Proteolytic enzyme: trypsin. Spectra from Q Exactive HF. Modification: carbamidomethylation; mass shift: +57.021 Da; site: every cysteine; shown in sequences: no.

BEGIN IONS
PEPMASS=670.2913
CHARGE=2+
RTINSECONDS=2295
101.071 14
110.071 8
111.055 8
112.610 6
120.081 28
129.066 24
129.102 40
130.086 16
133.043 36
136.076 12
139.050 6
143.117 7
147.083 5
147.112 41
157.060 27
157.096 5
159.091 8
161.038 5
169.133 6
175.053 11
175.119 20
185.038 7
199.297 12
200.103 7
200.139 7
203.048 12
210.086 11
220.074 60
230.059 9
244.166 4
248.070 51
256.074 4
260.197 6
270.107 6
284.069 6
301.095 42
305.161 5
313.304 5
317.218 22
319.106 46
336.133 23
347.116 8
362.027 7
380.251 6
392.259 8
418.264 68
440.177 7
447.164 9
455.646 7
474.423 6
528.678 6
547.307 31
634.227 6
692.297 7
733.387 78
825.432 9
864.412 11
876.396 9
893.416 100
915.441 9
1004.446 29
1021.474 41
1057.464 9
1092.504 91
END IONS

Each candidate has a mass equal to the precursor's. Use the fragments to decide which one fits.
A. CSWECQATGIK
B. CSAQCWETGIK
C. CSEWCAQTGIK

B, namely CSAQCWETGIK.

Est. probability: 99%
Annotation: imm Q 101.071; y1-H2O 129.102; y1-NH3 130.086; a1 133.043; y1 147.112; imm W 159.091; int AQ 200.103; a2 220.074; b2-H2O 230.059; b2 248.070; y2 260.197; b3-H2O 301.095; y3 317.218; b3 319.106; int CW 347.116; y4 418.264; b4 447.164; y5 547.307; y6 733.387; y7-NH3 876.396; y7 893.416; y8-NH3 1004.446; y8 1021.474; y9 1092.504